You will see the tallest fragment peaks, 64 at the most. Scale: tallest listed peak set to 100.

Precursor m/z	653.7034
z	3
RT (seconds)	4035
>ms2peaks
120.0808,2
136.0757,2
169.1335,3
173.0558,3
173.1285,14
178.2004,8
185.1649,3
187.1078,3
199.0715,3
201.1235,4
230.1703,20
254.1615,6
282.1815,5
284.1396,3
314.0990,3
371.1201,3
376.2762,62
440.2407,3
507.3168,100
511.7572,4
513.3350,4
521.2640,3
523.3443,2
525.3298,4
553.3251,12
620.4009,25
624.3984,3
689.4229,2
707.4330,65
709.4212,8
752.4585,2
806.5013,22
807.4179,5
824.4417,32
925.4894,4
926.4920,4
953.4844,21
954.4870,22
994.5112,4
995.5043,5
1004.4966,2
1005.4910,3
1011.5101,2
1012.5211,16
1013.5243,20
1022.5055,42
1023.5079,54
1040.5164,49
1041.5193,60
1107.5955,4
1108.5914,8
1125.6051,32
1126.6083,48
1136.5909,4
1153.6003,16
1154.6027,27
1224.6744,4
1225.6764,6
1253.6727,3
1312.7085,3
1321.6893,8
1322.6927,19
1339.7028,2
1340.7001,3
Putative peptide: RPWIVGDESIVSLMK(tmt)
Chance of being right: 0.99
Modified residues: a TMT 6/10/11-plex tag on K15
Elemental formula: C86[13C]4H148N21[15N]O24S
Calculated mass: 1958.0862 Da
Bond coverage: 12 of 14
Organism: Mus musculus
Measured neutral mass: 1958.088 Da
Annotated peaks: 173.06 is internal GD | 173.13 is internal SI-CO | 187.11 is internal VS | 201.12 is internal SI | 230.17 is cleaved tag | 254.16 is b2 | 284.14 is internal PW | 376.28 is y1 | 440.24 is b3 | 507.32 is y2 | 511.76 is b9-H2O++ | 525.33 is a4 | 553.33 is b4 | 620.40 is y3 | 689.42 is y4-H2O | 707.43 is y4 | 709.42 is b6 | 806.50 is y5 | 807.42 is b7-NH3 | 824.44 is b7 | 925.49 is a8 | 926.49 is a8 13C | 953.48 is b8 | 954.49 is b8 13C | 1012.52 is a9 | 1022.51 is b9-H2O | 1023.51 is b9-H2O 13C | 1040.52 is b9 | 1041.52 is b9 13C | 1125.61 is a10 | 1153.60 is b10 | 1321.69 is b12-H2O | 1339.70 is b12 | 1340.70 is b12 13C

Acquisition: The biological material was derived from Mus musculus. The sample: run type: fraction series; material: liver; genotype: Hlcs floxed; time: 24 h fasted; tmt mix: eGFP-injected control and iCre-injected Hlcs liver knockout; fraction: 6. Proteins were digested with trypsin. These are HCD spectra acquired on Orbitrap Fusion Lumos.